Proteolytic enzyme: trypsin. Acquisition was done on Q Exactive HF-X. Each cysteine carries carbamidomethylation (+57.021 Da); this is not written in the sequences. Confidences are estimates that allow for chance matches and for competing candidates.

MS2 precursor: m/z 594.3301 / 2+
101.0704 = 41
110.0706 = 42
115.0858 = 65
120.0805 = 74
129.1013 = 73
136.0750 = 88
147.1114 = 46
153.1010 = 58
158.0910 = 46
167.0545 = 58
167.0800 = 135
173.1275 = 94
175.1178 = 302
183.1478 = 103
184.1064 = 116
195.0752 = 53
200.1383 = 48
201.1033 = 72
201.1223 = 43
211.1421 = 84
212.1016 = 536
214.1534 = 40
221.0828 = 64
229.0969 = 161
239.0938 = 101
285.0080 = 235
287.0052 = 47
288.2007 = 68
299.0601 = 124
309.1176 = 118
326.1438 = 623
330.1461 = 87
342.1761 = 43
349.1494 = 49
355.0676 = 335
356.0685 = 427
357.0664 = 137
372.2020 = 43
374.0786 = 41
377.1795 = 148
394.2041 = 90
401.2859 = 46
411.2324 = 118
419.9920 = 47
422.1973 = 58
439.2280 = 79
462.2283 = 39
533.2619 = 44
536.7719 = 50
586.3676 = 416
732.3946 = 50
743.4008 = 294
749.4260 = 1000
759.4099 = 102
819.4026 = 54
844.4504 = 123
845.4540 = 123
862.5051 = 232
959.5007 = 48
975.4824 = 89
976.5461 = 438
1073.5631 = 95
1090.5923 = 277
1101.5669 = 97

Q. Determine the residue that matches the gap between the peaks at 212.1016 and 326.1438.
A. Here the gap is 114.0422, a match for asparagine (N) with its residue mass of 114.0429.

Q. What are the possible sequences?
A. PNNIYGQIIR, 0.99

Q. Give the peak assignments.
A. 101.0704: Imm-Q | 136.0750: Imm-Y | 158.0910: y1-NH3 | 175.1178: y1 | 184.1064: a2 | 195.0752: b2-NH3 | 212.1016: b2 | 288.2007: y2 | 309.1176: b3-NH3 | 326.1438: b3 | 342.1761: int NNI | 349.1494: int YGQ | 401.2859: y3 | 411.2324: a4 | 422.1973: b4-NH3 | 439.2280: b4 | 462.2283: int IYGQ | 586.3676: y5 | 732.3946: y6-NH3 | 749.4260: y6 | 862.5051: y7 | 976.5461: y8 | 1073.5631: y9-NH3 | 1090.5923: y9

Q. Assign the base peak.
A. The peak at m/z 749.4260 is the ion y6, which here means the last 6 residues (YGQIIR), charge 1+.

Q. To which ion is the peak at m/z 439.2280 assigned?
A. It is b4 at m/z 439.2280: the first 4 residues (PNNI), charge 1+.